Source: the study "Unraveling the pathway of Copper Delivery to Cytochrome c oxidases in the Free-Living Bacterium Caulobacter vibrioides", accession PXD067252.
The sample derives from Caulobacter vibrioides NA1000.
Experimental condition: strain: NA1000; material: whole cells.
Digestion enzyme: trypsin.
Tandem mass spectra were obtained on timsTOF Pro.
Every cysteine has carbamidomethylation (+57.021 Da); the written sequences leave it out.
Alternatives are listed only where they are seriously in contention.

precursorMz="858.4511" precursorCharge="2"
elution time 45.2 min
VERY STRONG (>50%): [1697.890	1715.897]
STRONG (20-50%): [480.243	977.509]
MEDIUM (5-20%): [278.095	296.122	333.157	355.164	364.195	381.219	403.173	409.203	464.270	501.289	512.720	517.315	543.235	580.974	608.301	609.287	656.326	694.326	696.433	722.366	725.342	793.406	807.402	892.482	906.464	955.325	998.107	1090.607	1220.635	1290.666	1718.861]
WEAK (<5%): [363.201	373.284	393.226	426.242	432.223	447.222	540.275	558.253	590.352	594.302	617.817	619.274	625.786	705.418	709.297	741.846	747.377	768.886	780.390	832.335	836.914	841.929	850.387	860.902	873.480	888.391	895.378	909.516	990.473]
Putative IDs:
  QPSLAELAVLDDAAFR [99%]
Modified residues: none; Chemical formula: C76H122N20O25; Monoisotopic mass: 1714.8890 Da; Cleavages seen: 8 of 15; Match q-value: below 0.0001; Protein: Epoxyqueuosine reductase (queG, A0A0H3CD15); Organism: Caulobacter vibrioides; Precursor neutral mass: 1714.888 Da; Stretches of unproven order: Q1-L4, A5-E6, A14-R16
Annotated peaks: 393.226 (y3); 464.270 (y4); 694.326 (y6); 807.402 (y7); 906.464 (y8); 977.509 (y9); 1090.607 (y10); 1290.666 (y12); 426.242 (b4); 909.516 (b9); 296.122 (b3-17); 409.203 (b4-17); 480.243 (b5-17); 608.301 (b6-18); 609.287 (b6-17); 722.366 (b7-17); 793.406 (b8-17); 892.482 (b9-17)